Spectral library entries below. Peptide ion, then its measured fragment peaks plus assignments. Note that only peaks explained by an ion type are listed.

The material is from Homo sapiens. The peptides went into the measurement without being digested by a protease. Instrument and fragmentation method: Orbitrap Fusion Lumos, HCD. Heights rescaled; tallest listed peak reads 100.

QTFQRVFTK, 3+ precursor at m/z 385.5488
120.081	100	imm. F
129.102	83	y1-18
130.086	33	y1-17
147.113	35	y1
248.160	20	y2
322.168	21	b5-18^2
325.705	11	y5^2
371.702	12	b6-18^2
379.545	16	precursor-18^3
381.220	19	y6-17^2
389.732	22	y6^2
395.230	9	y3
445.237	15	b7-18^2
463.266	26	y7^2
531.304	10	FQRV internal
644.315	12	b5-17
778.457	12	y6
Assignment confidence: firm, 99%

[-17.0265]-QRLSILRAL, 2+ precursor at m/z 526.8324
132.101	54	y1
268.140	79	b2
425.768	57	b7^2
472.319	23	y4
517.827	18	precursor-18^2
581.343	37	b5
672.440	71	y6
694.423	28	b6
785.521	100	y7
833.496	39	b7-17
Assignment confidence: firm, 99%

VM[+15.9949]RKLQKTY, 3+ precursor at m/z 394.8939
136.076	100	imm. Y
182.081	34	y1
265.119	7	y2-18
283.129	10	y2
373.561	39	precursor-64^3
388.892	6	precursor-18^3
411.225	7	y3
450.776	15	b7^2
459.782	9	y7-18^2
467.308	8	b4-64
468.786	5	y7^2
501.300	10	b8^2
510.304	54	y8-64^2
521.272	4	y4-18
539.283	6	y4
542.304	7	y8^2
580.392	6	b5-64
708.451	20	b6-64
780.465	5	y6
Assignment confidence: firm, 99%